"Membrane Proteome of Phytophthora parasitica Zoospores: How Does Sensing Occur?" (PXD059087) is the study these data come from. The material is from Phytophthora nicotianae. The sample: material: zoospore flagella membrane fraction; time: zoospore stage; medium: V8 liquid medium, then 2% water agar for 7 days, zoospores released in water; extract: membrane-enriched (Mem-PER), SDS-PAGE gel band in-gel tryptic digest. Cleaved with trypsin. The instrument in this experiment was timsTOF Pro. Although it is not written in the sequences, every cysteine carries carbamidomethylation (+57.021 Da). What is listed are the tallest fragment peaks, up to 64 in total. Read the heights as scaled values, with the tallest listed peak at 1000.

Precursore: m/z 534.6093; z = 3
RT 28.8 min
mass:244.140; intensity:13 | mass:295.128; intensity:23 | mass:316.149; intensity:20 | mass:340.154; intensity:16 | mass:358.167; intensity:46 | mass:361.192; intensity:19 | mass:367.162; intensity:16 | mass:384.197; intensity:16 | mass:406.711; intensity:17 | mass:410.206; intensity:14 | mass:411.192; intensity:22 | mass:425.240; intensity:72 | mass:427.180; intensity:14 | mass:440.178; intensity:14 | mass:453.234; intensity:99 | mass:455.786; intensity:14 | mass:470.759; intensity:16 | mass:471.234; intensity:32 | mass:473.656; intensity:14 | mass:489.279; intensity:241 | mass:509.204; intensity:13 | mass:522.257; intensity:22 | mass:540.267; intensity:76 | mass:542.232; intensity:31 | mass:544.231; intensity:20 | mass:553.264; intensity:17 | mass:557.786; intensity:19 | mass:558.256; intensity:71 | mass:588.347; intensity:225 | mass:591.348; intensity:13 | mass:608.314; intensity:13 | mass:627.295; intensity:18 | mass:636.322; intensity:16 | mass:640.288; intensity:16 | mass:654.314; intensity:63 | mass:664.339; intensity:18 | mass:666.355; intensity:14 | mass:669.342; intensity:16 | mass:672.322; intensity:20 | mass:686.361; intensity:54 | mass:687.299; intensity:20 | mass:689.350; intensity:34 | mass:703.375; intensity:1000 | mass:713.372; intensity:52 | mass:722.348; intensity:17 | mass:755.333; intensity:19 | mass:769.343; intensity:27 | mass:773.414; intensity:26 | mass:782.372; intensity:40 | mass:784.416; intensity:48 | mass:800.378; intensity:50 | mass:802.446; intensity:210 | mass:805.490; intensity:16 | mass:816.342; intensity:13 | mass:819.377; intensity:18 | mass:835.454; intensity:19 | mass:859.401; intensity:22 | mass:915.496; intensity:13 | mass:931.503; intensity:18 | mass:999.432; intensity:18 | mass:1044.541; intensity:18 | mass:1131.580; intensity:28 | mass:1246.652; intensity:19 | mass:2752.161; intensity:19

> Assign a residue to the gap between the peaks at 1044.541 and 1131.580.
The observed gap, 87.039, agrees with the residue mass of serine (S), 87.032.

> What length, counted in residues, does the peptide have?
It contains 14 residues.

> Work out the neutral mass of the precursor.
By the relation M = (m/z − 1.00728) × 3, M is 1600.806 Da.

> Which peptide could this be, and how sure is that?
{"EIDISNQVDVSNLR": 0.99}

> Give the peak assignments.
{"DIS internal": 316.149, "b3-H2O": 340.154, "b3": 358.167, "b4-H2O": 453.234, "y4": 489.279, "b5-H2O": 540.267, "y10-NH3²⁺": 557.786, "y5": 588.347, "b6-H2O": 654.314, "b6": 672.322, "y6": 703.375, "b7-H2O": 782.372, "b7": 800.378, "y7": 802.446, "y9": 1044.541, "y10": 1131.580}

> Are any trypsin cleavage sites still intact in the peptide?
Missed cleavages: none.

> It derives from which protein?
Cytochrome b-c1 complex subunit Rieske, mitochondrial (AM587_10011233, W2M1B7), residues 124 to 137.

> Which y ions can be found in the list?
y4, y5, y6, y7, y9 and y10.

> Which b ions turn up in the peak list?
b3, b6 and b7.